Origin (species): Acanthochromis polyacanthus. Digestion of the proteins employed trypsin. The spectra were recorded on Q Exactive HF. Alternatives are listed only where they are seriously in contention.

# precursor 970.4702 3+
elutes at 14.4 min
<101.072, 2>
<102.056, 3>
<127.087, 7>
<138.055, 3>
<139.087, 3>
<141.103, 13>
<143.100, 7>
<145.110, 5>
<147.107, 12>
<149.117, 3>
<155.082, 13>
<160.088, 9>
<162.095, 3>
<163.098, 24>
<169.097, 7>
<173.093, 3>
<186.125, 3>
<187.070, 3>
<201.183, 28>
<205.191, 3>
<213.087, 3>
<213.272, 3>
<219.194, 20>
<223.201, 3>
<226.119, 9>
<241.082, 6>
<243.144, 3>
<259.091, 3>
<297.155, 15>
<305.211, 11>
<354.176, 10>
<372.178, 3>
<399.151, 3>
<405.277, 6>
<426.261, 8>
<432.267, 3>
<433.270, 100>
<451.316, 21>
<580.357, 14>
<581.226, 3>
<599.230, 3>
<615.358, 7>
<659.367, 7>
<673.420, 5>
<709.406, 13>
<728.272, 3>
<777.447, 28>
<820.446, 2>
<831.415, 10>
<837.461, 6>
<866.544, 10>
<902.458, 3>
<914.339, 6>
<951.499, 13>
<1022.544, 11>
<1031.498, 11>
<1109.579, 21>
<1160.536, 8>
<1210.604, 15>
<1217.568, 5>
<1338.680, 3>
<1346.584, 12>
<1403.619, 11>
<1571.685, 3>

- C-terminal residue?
  It is lysine (K).

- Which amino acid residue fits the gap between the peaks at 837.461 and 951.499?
  Between the peaks lies a gap of 114.038, matching asparagine (N), for which the residue mass is 114.043.

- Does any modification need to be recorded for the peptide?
  Yes, it carries an iTRAQ 8-plex tag on the N-terminus and an iTRAQ 8-plex tag on K22.

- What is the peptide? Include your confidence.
  [+304.2054]-QPEGDAEEGEGPAQTSANQEEK[+304.2054]
How sure: confident

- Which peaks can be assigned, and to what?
  * 451.316 = y1
* 580.357 = y2
* 709.406 = y3
* 837.461 = y4
* 951.499 = y5
* 1022.544 = y6
* 1109.579 = y7
* 1210.604 = y8
* 1338.680 = y9
* 433.270 = b1
* 659.367 = b3
* 831.415 = b5
* 902.458 = b6
* 1031.498 = b7
* 1160.536 = b8
* 1217.568 = b9
* 1346.584 = b10
* 1403.619 = b11
* 1571.685 = b13
* 820.446 = y4-NH3
* 405.277 = a1
* 127.087 = internal GP-CO
* 141.103 = internal PA-CO
* 155.082 = internal GP
* 169.097 = internal PA
* 187.070 = internal EG
* 226.119 = internal GPA
* 241.082 = internal EE-H2O
* 259.091 = internal EE
* 297.155 = internal PAQ
* 354.176 = internal GPAQ
* 399.151 = internal PEGD
* 599.230 = internal PEGDAE
* 101.072 = Q immonium
* 102.056 = E immonium
* 305.211 = tag ion

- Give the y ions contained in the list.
  y1, y2, y3, y4, y5, y6, y7, y8 and y9.

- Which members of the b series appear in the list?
  b1, b3, b5, b6, b7, b8, b9, b10, b11 and b13.

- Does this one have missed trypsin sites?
  No missed cleavages.